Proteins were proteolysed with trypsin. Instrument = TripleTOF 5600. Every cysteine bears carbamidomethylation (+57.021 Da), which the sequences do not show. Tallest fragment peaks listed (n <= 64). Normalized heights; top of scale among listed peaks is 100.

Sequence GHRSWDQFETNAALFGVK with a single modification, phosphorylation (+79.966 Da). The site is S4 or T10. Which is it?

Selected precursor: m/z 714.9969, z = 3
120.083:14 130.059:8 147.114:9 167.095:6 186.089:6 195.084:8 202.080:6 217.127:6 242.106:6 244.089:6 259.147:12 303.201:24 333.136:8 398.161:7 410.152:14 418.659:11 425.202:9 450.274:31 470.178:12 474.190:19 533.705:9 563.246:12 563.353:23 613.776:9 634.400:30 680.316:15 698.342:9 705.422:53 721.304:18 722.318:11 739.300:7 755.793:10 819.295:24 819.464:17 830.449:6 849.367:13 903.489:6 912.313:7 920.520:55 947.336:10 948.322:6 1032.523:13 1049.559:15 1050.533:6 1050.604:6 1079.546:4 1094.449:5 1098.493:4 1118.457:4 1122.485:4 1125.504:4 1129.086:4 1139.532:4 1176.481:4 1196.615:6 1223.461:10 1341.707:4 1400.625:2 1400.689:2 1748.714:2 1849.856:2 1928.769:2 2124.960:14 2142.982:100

The site of modification is S4; the peptide is GHRS[+79.9663]WDQFETNAALFGVK. The modification must be on S4, not on T10, to fit b6 at 819.295, y9 at 920.520 and y10 at 1049.559.

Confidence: 99%
Explained peaks:
Imm-F: 120.083
y1: 147.114
a2: 167.095
int NA: 186.089
b2: 195.084
y4-NH3²⁺: 217.127
y3: 303.201
b6²⁺: 410.152
y4: 450.274
b9-H3PO4²⁺: 563.246
y5: 563.353
b10-H3PO4²⁺: 613.776
y6: 634.400
y7: 705.422
b6-H3PO4: 721.304
b6: 819.295
y8: 819.464
b7-H3PO4: 849.367
y9-NH3: 903.489
y9: 920.520
b7: 947.336
y10-NH3: 1032.523
y10: 1049.559
b9-H3PO4: 1125.504
y11: 1196.615
b9: 1223.461
parent: 2142.982